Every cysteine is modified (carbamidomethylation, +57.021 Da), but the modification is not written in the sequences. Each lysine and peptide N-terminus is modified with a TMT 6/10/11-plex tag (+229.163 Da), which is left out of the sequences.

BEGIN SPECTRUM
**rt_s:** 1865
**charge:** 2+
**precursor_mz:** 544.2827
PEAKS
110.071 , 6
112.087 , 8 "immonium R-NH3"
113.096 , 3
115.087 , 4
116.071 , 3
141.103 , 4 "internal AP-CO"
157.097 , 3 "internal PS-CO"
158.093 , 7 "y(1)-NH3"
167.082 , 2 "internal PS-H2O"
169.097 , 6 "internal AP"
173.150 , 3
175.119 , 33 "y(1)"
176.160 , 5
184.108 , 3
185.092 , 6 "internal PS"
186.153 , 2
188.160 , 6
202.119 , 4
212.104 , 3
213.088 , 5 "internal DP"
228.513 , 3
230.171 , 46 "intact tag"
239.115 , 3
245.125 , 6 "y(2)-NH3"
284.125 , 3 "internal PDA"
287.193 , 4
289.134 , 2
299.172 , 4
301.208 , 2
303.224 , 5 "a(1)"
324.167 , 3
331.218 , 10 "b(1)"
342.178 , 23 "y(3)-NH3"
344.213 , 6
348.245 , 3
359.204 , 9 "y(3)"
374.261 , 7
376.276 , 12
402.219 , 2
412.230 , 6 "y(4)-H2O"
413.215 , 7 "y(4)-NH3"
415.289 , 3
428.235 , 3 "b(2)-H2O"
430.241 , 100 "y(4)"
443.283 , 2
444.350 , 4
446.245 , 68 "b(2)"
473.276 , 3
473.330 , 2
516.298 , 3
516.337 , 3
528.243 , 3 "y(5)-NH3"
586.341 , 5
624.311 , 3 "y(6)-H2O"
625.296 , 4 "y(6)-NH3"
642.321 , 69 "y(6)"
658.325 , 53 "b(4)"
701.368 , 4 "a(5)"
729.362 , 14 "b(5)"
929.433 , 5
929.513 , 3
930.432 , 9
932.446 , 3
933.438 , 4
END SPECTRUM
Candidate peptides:
#1 TDPDAPSR | 98%
Modified residues: only the fixed ones | Chemical formula: C42[13C]4H75N12[15N]O17 | Calculated mass: 1086.5508 Da | Intensity explained: 78% | Bonds covered: 5 of 7 | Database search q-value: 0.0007 | Protein match: Uncharacterized protein YLR179C (YLR179C, Q06252) | Protein's organism: Saccharomyces cerevisiae | Specificity: one end was not made by the enzyme | Residues the ladder does not order: P3-D4, P6-S7

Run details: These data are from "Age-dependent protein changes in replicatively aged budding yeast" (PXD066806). Sampled organism(s): Saccharomyces cerevisiae. Experimental condition: strain: BY4743 (diploid); material: isolated nuclei. Peptides were produced with trypsin as the protease. Spectra from Q Exactive.